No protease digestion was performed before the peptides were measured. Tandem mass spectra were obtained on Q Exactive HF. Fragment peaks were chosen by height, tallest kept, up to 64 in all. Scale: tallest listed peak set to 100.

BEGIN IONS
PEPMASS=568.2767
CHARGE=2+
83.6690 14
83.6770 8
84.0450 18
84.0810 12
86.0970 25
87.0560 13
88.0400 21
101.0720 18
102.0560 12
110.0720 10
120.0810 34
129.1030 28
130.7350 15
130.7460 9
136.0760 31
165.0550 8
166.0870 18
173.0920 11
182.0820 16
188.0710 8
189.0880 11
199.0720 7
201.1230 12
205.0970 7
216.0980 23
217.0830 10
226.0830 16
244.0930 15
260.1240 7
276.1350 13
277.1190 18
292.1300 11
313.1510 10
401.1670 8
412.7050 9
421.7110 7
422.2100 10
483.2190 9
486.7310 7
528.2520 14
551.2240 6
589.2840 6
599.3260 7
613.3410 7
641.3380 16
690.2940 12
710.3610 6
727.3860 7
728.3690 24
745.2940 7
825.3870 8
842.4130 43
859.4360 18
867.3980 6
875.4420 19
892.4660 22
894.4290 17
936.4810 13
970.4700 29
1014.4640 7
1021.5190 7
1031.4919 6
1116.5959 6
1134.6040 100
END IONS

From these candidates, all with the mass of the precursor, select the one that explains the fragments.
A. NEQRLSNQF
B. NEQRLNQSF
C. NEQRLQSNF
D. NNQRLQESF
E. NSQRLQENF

Answer A: NEQRLSNQF. b and y ion matches: 10 for A, 7 for B, 7 for C, 3 for D and 5 for E.

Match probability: 99%
Interpreted peaks: Imm-E-H2O = 84.05 | Imm-L/I = 86.10 | a(1) = 87.06 | Imm-Q = 101.07 | Imm-E = 102.06 | Imm-F = 120.08 | y(1) = 166.09 | a(2) = 216.10 | b(2)-H2O = 226.08 | b(2) = 244.09 | y(2)-H2O = 276.14 | y(2)-NH3 = 277.12 | b(7)-H2O++ = 412.71 | b(7)++ = 421.71 | b(4) = 528.25 | a(5) = 613.34 | b(5) = 641.34 | b(6)-H2O = 710.36 | b(6) = 728.37 | b(7)-NH3 = 825.39 | b(7) = 842.41 | y(7)-NH3 = 875.44 | y(7) = 892.47 | b(8) = 970.47 | y(8) = 1021.52